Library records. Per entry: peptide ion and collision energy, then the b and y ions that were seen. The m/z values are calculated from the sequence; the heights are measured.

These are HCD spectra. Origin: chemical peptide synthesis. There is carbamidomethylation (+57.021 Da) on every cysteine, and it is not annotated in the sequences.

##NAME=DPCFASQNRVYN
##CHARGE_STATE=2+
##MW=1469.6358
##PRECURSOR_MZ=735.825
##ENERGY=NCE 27
|m/z|Relative|Ion|
|---|---|---|
|133.061|0.210|y1|
|213.087|0.150|b2|
|296.124|0.550|y2|
|373.118|0.920|b3|
|395.193|0.040|y3|
|520.186|0.400|b4|
|538.733|0.380|b9(2+)|
|549.770|0.050|y9(2+)|
|551.294|0.120|y4|
|588.267|0.460|b10(2+)|
|591.223|0.530|b5|
|629.785|0.120|y10(2+)|
|665.337|0.300|y5|
|669.798|0.420|b11(2+)|
|678.312|0.330|y11(2+)|
|793.395|0.250|y6|
|806.314|0.050|b7|
|880.427|0.890|y7|
|920.357|0.020|b8|
|951.464|1.000|y8|
|1076.458|0.100|b9|
|1098.533|0.500|y9|
|1175.526|0.300|b10|
|1258.563|0.170|y10|
|1338.590|0.030|b11|

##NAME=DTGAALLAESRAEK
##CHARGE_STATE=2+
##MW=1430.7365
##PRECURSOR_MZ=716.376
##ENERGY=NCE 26
|m/z|Relative|Ion|
|---|---|---|
|147.113|0.160|y1|
|217.082|0.050|b2|
|274.103|0.120|b3|
|276.155|0.050|y2|
|345.140|0.280|b4|
|347.193|0.060|y3|
|416.178|0.490|b5|
|503.294|0.050|y4|
|508.790|0.080|y9(2+)|
|529.262|0.500|b6|
|543.283|0.010|b11(2+)|
|544.309|0.210|y10(2+)|
|579.828|0.080|y11(2+)|
|590.326|0.220|y5|
|608.338|0.300|y12(2+)|
|642.346|0.260|b7|
|658.862|0.540|y13(2+)|
|713.383|0.110|b8|
|719.368|0.380|y6|
|790.405|1.000|y7|
|842.425|0.040|b9|
|903.489|0.890|y8|
|1016.573|0.500|y9|
|1085.559|0.050|b11|
|1087.611|0.300|y10|
|1156.596|0.070|b12|
|1158.648|0.030|y11|
|1215.669|0.080|y12|
|1285.638|0.190|b13|

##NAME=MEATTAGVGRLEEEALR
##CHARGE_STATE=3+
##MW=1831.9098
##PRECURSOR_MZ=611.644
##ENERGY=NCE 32
|m/z|Relative|Ion|
|---|---|---|
|175.119|0.050|y1|
|261.090|0.270|b2|
|332.127|0.070|b3|
|359.240|0.040|y3|
|433.175|0.010|b4|
|488.283|0.040|y4|
|536.791|0.040|y9(2+)|
|586.325|0.020|y10(2+)|
|614.836|0.230|y11(2+)|
|617.325|0.020|y5|
|650.354|0.200|y12(2+)|
|700.878|0.310|y13(2+)|
|751.402|0.370|y14(2+)|
|786.921|1.000|y15(2+)|
|851.442|0.330|y16(2+)|
|859.452|0.020|y7|

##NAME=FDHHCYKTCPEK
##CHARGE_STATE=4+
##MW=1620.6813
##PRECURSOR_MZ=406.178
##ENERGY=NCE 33
|m/z|Relative|Ion|
|---|---|---|
|147.113|0.710|y1|
|187.108|0.040|y3(2+)|
|263.103|0.160|b2|
|269.114|0.040|b4(2+)|
|276.155|0.180|y2|
|373.208|1.000|y3|
|400.162|0.110|b3|
|408.183|0.100|y9(3+)|
|453.869|0.360|y10(3+)|
|492.212|0.430|y11(3+)|
|494.708|0.040|b7(2+)|
|533.239|0.260|y4|
|537.220|0.100|b4|
|543.241|0.220|y8(2+)|
|611.771|0.490|y9(2+)|
|625.247|0.030|b9(2+)|
|634.286|0.450|y5|
|697.251|0.040|b5|
|762.381|0.180|y6|
|860.314|0.030|b6|
|925.445|0.050|y7|
|1085.475|0.050|y8|

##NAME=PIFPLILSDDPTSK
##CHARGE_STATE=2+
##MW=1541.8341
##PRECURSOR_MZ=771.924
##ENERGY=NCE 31
|m/z|Relative|Ion|
|---|---|---|
|147.113|0.020|y1|
|211.144|1.000|b2|
|234.145|0.070|y2|
|335.193|0.020|y3|
|358.213|0.350|b3|
|432.245|0.470|y4|
|455.265|0.040|b4|
|547.272|0.110|y5|
|568.349|0.060|b5|
|593.322|0.120|y11(2+)|
|662.299|0.060|y6|
|666.856|0.180|y12(2+)|
|681.433|0.060|b6|
|749.331|0.220|y7|
|794.517|0.020|b7|
|862.415|0.330|y8|
|975.499|0.200|y9|
|1088.583|0.100|y10|
|1111.603|0.020|b10|
|1185.636|0.710|y11|
|1332.705|0.210|y12|
|1445.789|0.020|y13|

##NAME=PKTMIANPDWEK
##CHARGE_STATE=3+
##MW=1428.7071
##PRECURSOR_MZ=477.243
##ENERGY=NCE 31
|m/z|Relative|Ion|
|---|---|---|
|147.113|0.140|y1|
|226.155|0.120|b2|
|276.155|0.070|y2|
|286.167|0.010|b5(2+)|
|327.203|0.040|b3|
|337.661|0.630|y5(2+)|
|378.707|0.030|b7(2+)|
|394.682|0.020|y6(2+)|
|458.243|0.090|b4|
|462.235|0.290|y3|
|571.327|0.120|b5|
|577.262|0.210|y4|
|642.364|0.140|b6|
|666.834|0.010|y11(2+)|
|674.314|1.000|y5|
|756.407|0.050|b7|
|788.357|0.140|y6|
|859.394|0.070|y7|

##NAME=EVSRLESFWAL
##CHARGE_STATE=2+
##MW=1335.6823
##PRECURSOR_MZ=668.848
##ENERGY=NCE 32
|m/z|Relative|Ion|
|---|---|---|
|132.102|0.300|y1|
|203.139|0.330|y2|
|229.118|0.040|b2|
|389.218|0.060|y3|
|472.251|0.040|b4|
|567.783|0.100|b9(2+)|
|603.301|0.120|b10(2+)|
|714.378|0.140|b6|
|801.410|0.190|b7|
|948.479|1.000|b8|
|1108.579|0.070|y9|
|1134.558|0.420|b9|
|1205.595|0.170|b10|